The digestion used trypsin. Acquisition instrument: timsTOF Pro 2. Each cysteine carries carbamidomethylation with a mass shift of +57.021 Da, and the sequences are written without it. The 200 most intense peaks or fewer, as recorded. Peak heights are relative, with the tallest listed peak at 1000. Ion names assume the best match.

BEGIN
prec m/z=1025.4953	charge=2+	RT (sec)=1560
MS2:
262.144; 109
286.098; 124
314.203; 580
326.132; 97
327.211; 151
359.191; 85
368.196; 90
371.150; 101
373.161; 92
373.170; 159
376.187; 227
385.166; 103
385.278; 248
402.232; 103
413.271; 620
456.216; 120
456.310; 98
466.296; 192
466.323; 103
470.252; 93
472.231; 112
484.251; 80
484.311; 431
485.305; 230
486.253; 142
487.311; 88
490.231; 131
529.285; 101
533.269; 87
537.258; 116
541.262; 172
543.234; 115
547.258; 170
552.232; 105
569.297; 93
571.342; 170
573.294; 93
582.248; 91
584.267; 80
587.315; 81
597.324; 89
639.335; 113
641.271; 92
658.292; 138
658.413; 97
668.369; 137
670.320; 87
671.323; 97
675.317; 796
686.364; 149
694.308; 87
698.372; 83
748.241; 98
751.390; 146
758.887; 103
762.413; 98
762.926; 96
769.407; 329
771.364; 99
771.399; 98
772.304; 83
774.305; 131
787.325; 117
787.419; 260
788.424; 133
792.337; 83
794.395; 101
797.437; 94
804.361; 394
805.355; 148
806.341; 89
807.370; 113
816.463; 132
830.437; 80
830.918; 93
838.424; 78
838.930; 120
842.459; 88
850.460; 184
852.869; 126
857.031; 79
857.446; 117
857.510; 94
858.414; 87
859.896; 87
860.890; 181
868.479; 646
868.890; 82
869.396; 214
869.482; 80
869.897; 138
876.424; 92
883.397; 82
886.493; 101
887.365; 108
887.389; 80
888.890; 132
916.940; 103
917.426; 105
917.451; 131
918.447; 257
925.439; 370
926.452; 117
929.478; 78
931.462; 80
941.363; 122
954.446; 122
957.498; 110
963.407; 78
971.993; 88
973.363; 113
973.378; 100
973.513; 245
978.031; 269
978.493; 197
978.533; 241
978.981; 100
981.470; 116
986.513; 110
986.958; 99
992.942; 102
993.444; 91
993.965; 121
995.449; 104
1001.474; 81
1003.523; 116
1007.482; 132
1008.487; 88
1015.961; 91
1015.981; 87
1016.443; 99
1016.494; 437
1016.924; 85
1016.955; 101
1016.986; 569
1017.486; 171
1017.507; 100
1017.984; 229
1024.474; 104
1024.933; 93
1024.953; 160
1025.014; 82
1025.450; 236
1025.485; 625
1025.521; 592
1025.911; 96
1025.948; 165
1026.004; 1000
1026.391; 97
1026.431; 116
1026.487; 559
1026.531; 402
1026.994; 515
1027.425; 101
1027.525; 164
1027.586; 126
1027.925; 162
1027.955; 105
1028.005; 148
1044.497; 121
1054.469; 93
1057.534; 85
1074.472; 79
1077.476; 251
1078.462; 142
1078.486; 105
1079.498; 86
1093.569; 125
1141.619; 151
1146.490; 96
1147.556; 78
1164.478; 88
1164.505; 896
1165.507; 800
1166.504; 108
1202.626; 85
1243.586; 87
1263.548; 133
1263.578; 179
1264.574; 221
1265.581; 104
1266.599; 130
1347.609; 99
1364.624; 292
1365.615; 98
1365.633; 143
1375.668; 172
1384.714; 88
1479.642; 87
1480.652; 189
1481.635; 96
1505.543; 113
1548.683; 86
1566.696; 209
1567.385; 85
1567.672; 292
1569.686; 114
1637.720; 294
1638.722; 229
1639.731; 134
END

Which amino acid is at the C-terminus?
Arginine (R).

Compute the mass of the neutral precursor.
First m/z − 1.00728, then × 2: 2048.976 Da.

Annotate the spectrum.
- 376.187: y3
- 490.231: y4
- 547.258: y5
- 675.317: y6
- 804.361: y7
- 917.451: y8
- 1077.476: y9
- 1164.505: y10
- 1263.578: y11
- 1364.624: y12
- 1479.642: y13
- 1566.696: y14
- 1637.720: y15
- 868.890: y16^2+
- 925.439: y17^2+
- 314.203: b3
- 413.271: b4
- 484.311: b5
- 571.342: b6
- 686.364: b7
- 787.419: b8
- 886.493: b9
- 973.513: b10
- 1375.668: b13
- 472.231: y4-18
- 658.292: y6-17
- 787.325: y7-17
- 1146.490: y10-18
- 1347.609: y12-17
- 1548.683: y14-18
- 859.896: y16-18^2+
- 916.940: y17-17^2+
- 466.296: b5-18
- 668.369: b7-18
- 769.407: b8-18
- 868.479: b9-18
- 385.278: a4
- 1016.494: precursor-18^2+
- 373.170: int. VASD
- 788.424: b8 isotope
- 869.482: b9-18 isotope
- 1016.986: precursor-18^2+ isotope
- 1017.486: precursor-18^2+ 2nd isotope
- 1017.984: precursor-18^2+ 3rd isotope
- 1078.486: y9 isotope
- 1079.498: y9 2nd isotope
- 1165.507: y10 isotope
- 1166.504: y10 2nd isotope
- 1264.574: y11 isotope
- 1265.581: y11 2nd isotope
- 1365.615: y12 isotope
- 1365.633: y12 isotope
- 1638.722: y15 isotope
- 1639.731: y15 2nd isotope

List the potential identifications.
TVLVASDTVSCLEQGNNSR
Est. probability: 99%

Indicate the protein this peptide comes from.
Chromosome-associated kinesin KIF4 (Kif4, P33174), residues 181 to 199.

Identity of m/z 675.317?
m/z 675.317 = y6; the last 6 residues (QGNNSR), charge 1+.

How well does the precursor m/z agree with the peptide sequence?
Calculation gives m/z 1025.4971, hence an error of -1.8 ppm.

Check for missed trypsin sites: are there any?
None present.